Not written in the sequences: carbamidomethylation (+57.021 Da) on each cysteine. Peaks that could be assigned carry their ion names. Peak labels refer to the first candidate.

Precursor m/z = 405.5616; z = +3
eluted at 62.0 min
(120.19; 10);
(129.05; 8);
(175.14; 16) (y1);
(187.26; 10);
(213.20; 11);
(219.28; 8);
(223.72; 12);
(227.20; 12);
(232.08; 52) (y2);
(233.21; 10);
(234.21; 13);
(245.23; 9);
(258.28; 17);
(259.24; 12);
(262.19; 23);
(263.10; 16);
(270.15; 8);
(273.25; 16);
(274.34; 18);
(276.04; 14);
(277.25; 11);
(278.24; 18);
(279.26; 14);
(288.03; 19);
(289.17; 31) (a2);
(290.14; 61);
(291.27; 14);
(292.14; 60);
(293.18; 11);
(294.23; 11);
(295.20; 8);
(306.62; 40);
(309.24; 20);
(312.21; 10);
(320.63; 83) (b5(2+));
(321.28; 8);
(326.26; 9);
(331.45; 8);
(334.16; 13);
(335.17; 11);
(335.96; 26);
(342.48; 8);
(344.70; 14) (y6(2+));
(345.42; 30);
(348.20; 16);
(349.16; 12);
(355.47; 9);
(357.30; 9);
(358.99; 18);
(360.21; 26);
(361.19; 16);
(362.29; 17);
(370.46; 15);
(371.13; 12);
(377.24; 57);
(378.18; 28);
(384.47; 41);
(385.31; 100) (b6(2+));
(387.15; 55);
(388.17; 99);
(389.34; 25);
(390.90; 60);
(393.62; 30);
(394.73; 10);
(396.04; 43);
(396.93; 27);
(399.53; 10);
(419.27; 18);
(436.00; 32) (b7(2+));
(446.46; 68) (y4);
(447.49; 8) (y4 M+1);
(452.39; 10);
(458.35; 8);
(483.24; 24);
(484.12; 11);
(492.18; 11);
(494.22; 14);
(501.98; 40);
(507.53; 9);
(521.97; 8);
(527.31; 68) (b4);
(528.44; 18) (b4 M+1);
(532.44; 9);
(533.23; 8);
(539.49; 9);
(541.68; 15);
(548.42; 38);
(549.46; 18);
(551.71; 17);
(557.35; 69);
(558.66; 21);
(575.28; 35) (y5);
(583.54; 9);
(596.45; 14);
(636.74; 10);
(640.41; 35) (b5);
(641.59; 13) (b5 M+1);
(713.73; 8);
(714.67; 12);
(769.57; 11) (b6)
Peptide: CRPLLETLGR (high)
PTMs: only the fixed ones
Formula: C51H91N17O15S
Mass error: +2.3 ppm
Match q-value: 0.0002
Species: Myxococcus xanthus
Measured neutral mass: 1213.663 Da

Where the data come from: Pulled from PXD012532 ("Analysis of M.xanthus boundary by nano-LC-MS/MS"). The sample comes from Myxococcus xanthus DK 1622. Sample conditions: strain: DK1622; material: colony cells from interaction zone; medium: CTT agar (1.5%); pairing: wild type with wild type (non-boundary); genotype: wild type. For digestion, trypsin was used. The peptide ions were fragmented by CID; the mass spectrometer was LTQ Orbitrap Velos. Expect fragment mass errors of up to 0.5 m/z.